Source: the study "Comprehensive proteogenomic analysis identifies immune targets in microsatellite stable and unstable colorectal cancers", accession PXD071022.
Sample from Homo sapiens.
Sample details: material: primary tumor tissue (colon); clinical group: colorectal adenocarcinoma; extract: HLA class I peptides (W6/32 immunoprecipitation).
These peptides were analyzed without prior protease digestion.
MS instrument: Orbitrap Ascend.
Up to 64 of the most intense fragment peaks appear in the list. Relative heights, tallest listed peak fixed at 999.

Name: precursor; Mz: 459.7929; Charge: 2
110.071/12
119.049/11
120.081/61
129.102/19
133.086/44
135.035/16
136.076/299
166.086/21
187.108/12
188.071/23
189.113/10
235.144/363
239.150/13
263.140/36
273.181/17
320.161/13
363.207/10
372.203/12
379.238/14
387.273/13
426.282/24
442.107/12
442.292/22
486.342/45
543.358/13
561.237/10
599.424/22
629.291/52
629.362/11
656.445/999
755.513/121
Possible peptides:
1. YVGLVRVL (near certain)
Explained intensity: 82% | Cleavages seen: 5 of 7 | Source protein: Leucine-rich PPR motif-containing protein, mitochondrial (LRPPRC, P42704) | Protein positions: 751-758 | Precursor neutral mass: 917.571 Da | Order not fixed by the main ion series: R6-L8
Explained peaks:
110.071/12 ?
119.049/11 ?
120.081/61 ?
129.102/19 ?
133.086/44 ?
135.035/16 ?
136.076/299 imm. Y
166.086/21 ?
187.108/12 ?
188.071/23 ?
189.113/10 ?
235.144/363 a2
239.150/13 ?
263.140/36 b2
273.181/17 ?
320.161/13 b3
363.207/10 ?
372.203/12 ?
379.238/14 ?
387.273/13 y3
426.282/24 GLVR internal
442.107/12 ?
442.292/22 ?
486.342/45 y4
543.358/13 ?
561.237/10 ?
599.424/22 y5
629.291/52 ?
629.362/11 ?
656.445/999 y6
755.513/121 y7